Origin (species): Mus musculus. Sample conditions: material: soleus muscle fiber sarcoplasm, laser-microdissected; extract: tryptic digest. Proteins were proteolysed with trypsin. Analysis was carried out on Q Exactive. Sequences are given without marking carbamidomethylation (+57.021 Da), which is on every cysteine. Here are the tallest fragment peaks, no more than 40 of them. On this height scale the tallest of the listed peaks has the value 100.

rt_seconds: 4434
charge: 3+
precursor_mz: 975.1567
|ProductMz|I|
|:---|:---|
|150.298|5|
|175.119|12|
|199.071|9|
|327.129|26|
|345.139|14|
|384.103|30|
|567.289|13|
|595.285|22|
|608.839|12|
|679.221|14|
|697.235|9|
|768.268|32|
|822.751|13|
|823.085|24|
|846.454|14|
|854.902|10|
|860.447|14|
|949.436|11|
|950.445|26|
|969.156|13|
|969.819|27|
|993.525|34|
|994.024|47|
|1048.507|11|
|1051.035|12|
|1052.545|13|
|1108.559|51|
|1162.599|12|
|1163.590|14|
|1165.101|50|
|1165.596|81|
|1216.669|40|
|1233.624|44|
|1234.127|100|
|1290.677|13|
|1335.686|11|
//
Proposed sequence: DTQLHLDDALRGQEDLKEQLAMVER
Est. probability: 90%
Also possible: none in contention
Formula: C122H203N37O44S
Mass error: -0.8 ppm
Intensity explained: 70%
Bond coverage: 10 of 24
Observed mass: 2922.448 Da
Matched peaks:
y1 175.119
b2-H2O 199.071
b3-H2O 327.129
b3 345.139
a5 567.289
b5 595.285
y10^2+ 608.839
y7 846.454
y22^3+ 860.447
prec-H2O^3+ 969.156
y17^2+ 993.525
y17^2+ 13C 994.024
y18^2+ 1051.035
y19^2+ 1108.559
y20^2+ 1165.101
y20^2+ 13C 1165.596
y10 1216.669
y21^2+ 1233.624
y21^2+ 13C 1234.127
b12 1335.686